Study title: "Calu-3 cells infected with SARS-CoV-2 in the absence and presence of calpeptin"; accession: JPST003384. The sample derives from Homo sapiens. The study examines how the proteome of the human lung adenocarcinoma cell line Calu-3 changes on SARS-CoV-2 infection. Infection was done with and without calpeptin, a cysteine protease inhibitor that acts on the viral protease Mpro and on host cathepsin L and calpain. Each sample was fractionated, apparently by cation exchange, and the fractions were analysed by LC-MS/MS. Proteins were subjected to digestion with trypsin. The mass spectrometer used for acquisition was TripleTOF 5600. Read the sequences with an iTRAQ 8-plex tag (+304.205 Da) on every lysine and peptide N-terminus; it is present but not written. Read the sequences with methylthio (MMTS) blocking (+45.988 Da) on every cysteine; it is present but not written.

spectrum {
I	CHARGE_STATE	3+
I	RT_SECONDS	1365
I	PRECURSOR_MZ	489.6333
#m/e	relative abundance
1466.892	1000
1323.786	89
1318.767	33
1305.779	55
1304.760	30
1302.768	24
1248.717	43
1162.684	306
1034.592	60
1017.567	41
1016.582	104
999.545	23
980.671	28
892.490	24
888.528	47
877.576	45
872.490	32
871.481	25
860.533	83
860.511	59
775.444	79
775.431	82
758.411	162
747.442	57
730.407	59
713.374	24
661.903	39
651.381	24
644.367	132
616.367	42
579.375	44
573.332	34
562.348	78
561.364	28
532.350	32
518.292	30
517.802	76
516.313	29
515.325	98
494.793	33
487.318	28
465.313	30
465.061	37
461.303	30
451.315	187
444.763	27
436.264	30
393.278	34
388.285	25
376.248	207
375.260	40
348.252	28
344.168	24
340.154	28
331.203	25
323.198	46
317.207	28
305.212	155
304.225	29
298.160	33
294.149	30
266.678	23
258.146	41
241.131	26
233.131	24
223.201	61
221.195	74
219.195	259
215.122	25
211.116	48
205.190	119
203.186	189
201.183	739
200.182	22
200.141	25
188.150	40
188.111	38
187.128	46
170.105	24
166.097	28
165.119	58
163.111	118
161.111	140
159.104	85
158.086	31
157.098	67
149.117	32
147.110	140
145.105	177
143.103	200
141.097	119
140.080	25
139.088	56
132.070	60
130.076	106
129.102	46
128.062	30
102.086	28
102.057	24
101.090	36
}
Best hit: ARENIQK
Confidence: 98%
Molecular formula: C49[13C]14H111N19[15N]2O18
Monoisotopic mass: 1465.8826 Da
Mass error: -3.1 ppm
Species: Homo sapiens
Observed mass: 1465.878 Da
Residues whose order the peaks leave open: none
Fragment annotation:
  451.315 y1
  579.375 y2
  376.248 b1
  532.350 b2
  266.678 b2++
  331.203 b3++
  775.431 b4
  888.528 b5
  444.763 b5++
  1016.582 b6
  561.364 y2-H2O
  562.348 y2-NH3
  515.325 b2-NH3
  644.367 b3-NH3
  758.411 b4-NH3
  871.481 b5-NH3
  999.545 b6-NH3
  348.252 a1
  747.442 a4
  1466.892 precursor
  305.212 cleaved tag